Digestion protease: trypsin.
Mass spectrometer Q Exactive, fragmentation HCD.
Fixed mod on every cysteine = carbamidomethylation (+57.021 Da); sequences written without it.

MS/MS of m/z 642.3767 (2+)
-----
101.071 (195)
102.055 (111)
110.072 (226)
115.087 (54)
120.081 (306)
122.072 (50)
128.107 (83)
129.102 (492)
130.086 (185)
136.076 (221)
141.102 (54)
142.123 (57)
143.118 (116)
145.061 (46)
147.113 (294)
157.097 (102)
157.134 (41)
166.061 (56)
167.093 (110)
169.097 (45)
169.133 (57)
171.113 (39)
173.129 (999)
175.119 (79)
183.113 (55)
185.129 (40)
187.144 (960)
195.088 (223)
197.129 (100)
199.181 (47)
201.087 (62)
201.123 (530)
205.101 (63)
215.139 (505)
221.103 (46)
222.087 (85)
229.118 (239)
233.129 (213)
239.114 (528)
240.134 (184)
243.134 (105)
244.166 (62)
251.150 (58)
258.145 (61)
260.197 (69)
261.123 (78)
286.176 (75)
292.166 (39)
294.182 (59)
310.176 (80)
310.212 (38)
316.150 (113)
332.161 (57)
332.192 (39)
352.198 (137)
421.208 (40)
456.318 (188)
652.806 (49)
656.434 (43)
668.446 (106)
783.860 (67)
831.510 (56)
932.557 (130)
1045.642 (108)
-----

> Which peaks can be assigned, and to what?
175.119	y_1 +R
668.446	y_6
831.510	y_7 +Y
932.557	y_8 +T
1045.642	y_9 +L
239.114	b_2 +TH
352.198	b_3 +L
221.103	b_2-H2O
110.072	imm(H)
136.076	imm(Y)

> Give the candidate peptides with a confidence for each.
THLTYPLLLGR 99%

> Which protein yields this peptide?
ATP-dependent zinc protease (DYL72_19275, A0A289GFV0), residues 175 to 185; it is shared, with other genes numbering 1.

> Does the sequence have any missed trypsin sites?
No.